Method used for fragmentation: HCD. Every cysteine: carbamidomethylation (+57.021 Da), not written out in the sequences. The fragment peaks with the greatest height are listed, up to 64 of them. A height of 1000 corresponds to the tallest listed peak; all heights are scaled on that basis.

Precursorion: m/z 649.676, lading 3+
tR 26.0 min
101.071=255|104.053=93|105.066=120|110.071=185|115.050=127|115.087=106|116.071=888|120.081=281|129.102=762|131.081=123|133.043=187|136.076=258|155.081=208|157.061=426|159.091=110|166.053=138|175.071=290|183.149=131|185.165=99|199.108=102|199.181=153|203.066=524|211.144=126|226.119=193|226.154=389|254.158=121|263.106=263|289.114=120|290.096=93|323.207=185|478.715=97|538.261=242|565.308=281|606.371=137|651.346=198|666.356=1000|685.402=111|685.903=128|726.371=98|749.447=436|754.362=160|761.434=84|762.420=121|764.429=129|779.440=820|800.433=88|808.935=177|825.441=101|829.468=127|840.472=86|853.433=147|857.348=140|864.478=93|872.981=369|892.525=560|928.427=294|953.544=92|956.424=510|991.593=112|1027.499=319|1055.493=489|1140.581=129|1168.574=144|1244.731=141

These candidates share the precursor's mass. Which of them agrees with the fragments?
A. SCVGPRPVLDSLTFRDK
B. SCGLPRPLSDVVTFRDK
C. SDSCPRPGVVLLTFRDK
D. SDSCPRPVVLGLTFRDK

Choice C, SDSCPRPGVVLLTFRDK. Matching b and y ions: 6 for A, 3 for B, 16 for C and 10 for D.

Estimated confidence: secure
Ion assignments: 120.081 [Imm-F], 129.102 [y1-H2O], 133.043 [Imm-C(cam)], 155.081 [int PG], 175.071 [a2], 203.066 [b2], 290.096 [b3], 478.715 [b9²⁺], 565.308 [y4], 606.371 [int PRPGVV], 666.356 [y5], 749.447 [y13²⁺], 761.434 [y6-H2O], 762.420 [y6-NH3], 779.440 [y6], 829.468 [y14²⁺], 857.348 [b8], 872.981 [y15²⁺], 892.525 [y7], 928.427 [a9], 956.424 [b9], 991.593 [y8], 1027.499 [a10], 1055.493 [b10], 1140.581 [a11], 1168.574 [b11], 1244.731 [y11]